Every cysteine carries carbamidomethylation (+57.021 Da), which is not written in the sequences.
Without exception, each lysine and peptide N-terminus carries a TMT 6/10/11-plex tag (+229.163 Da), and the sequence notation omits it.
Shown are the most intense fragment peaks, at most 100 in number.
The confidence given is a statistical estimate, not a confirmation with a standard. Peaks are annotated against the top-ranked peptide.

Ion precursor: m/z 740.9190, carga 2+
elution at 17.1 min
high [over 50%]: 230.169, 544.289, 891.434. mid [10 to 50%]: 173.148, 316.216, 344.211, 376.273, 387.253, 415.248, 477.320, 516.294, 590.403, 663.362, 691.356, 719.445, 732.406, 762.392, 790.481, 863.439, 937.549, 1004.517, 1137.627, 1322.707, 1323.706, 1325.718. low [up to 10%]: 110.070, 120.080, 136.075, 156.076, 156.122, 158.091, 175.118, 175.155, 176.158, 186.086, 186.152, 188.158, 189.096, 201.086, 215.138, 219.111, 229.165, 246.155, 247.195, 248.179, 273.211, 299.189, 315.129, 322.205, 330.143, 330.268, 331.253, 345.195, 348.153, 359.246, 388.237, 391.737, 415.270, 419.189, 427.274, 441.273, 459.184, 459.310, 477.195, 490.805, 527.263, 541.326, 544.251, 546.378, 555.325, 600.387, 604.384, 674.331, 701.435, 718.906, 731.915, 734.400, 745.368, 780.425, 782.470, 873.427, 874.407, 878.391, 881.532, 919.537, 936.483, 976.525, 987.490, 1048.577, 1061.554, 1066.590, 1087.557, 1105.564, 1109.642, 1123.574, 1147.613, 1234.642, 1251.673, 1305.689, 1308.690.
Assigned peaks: 376.273 (y1 +K) | 477.320 (y2 +T) | 590.403 (y3 +I) | 719.445 (y4 +E) | 790.481 (y5 +A) | 937.549 (y6 +F) | 1066.590 (y7 +E) | 1137.627 (y8 +A) | 344.211 (b1 +N) | 415.248 (b2 +A) | 544.289 (b3 +E) | 691.356 (b4 +F) | 762.392 (b5 +A) | 891.434 (b6 +E) | 1004.517 (b7 +I) | 1105.564 (b8 +T) | 359.246 (y1-NH3) | 459.310 (y2-H2O) | 701.435 (y4-H2O) | 919.537 (y6-H2O) | 1048.577 (y7-H2O) | 527.263 (b3-NH3) | 674.331 (b4-NH3) | 745.368 (b5-NH3) | 873.427 (b6-H2O) | 874.407 (b6-NH3) | 987.490 (b7-NH3) | 1087.557 (b8-H2O) | 316.216 (a1) | 387.253 (a2) | 516.294 (a3) | 663.362 (a4) | 734.400 (a5) | 863.439 (a6) | 976.525 (a7) | 731.915 (precursor-H2O^2+) | 732.406 (precursor-NH3^2+) | 201.086 (internal-AE) | 215.138 (internal-IT) | 219.111 (internal-FA) | 330.143 (internal-AEF-H2O) | 348.153 (internal-AEF) | 419.189 (internal-AEFA) | 477.195 (internal-EFAE) | 120.080 (immonium F) | 230.169 (intact tag)
Proposed sequence: NAEFAEITK
Certainty: 99%
PTMs: only the fixed ones | Intensity explained: 78%

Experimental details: The digesting enzyme was trypsin. Note that fragmentation was by HCD.